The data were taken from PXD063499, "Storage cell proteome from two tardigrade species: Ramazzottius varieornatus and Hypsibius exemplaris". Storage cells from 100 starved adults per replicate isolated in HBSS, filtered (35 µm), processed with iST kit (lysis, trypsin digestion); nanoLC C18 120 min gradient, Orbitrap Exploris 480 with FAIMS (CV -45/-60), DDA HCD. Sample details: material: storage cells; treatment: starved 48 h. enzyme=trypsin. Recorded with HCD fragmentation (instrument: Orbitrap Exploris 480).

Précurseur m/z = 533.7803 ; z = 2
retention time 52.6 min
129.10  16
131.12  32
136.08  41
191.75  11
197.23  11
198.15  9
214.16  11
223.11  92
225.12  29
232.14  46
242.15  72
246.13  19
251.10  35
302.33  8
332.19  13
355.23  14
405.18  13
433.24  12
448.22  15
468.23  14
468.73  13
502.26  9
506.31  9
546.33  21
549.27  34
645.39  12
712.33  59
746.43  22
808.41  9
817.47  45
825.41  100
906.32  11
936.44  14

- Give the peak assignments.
  232.14,y2 +GR
448.22,y4 +TD
549.27,y5 +T
712.33,y6 +Y
825.41,y7 +L
242.15,b2 +IQ
355.23,b3 +L
936.44,y8-NH3
468.23,y8-H2O++
468.73,y8-NH3++
225.12,b2-NH3
214.16,a2
136.08,Y immonium

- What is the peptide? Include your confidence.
  IQLYTTDGR
Probability correct: 99%
Looks chimeric with: SYATVITGAGK (2+, m/z 534.29): b2 251.10, y4 332.19, y5 433.24, y6 546.33, y7 645.39, y9 817.47